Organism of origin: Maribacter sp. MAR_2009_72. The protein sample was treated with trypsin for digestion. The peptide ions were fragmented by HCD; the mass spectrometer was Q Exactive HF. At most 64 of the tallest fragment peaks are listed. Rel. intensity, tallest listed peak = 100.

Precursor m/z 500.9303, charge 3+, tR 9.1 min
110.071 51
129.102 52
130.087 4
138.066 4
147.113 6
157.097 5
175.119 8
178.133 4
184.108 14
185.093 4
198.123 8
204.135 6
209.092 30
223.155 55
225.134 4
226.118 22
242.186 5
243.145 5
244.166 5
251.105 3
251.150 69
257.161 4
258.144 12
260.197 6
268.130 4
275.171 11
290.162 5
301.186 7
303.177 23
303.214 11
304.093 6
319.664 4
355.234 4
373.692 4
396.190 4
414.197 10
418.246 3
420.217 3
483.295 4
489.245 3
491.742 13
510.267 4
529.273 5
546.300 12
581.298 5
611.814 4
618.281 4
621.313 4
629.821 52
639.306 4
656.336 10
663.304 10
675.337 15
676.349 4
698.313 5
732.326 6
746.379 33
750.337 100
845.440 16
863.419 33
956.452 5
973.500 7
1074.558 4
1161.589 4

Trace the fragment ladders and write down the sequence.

Precursor record: m/z 500.9303 | charge 3+ | neutral mass 1499.769 Da.

y ladder, starting at 19.018 for water plus a proton, read from the C-terminus:
y1 147.113: +128.095 = K
y2 303.214: +156.101 = R
y3 418.246: +115.032 = D
y4 546.300: +128.054 = Q
y5 675.337: +129.037 = E
y6 746.379: +71.042 = A
y7 845.440: +99.061 = V
y8 973.500: +128.060 = Q
y9 1074.558: +101.058 = T
y10 1161.589: +87.031 = S
Intact peptide (MH+) less the final y ion: 339.19 = an open gap

The b ions, taken from the N-terminus, build up from a proton (1.007):
b2 243.145: +242.138 = possibly E + L/I, or K + N
b ion 656.336: +413.191 = an open gap

Across the two ladders, b 243.145 to the complement of y 1161.589: 97.05 = P

Reading, N- to C-terminus: [242.138 Da]PSTQVAEQDRK (unresolved stretches are given as masses).

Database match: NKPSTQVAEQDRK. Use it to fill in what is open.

242.138 Da is NK, whose residues add up to 242.138.
Whole peptide: calculated 1499.769 Da, measured 1499.769.

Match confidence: 99%
Fragment assignments: 147.113 -> y1, 303.214 -> y2, 418.246 -> y3, 546.300 -> y4, 675.337 -> y5, 746.379 -> y6, 373.692 -> y6^2, 845.440 -> y7, 973.500 -> y8, 1074.558 -> y9, 1161.589 -> y10, 581.298 -> y10^2, 629.821 -> y11^2, 420.217 -> y11^3, 243.145 -> b2, 656.336 -> b6, 129.102 -> y1-H2O, 130.087 -> y1-NH3, 529.273 -> y4-NH3, 621.313 -> y11-NH3^2, 225.134 -> b2-H2O, 226.118 -> b2-NH3, 510.267 -> b5-H2O, 639.306 -> b6-NH3, 319.664 -> b6-H2O^2, 414.197 -> int(PSTQ)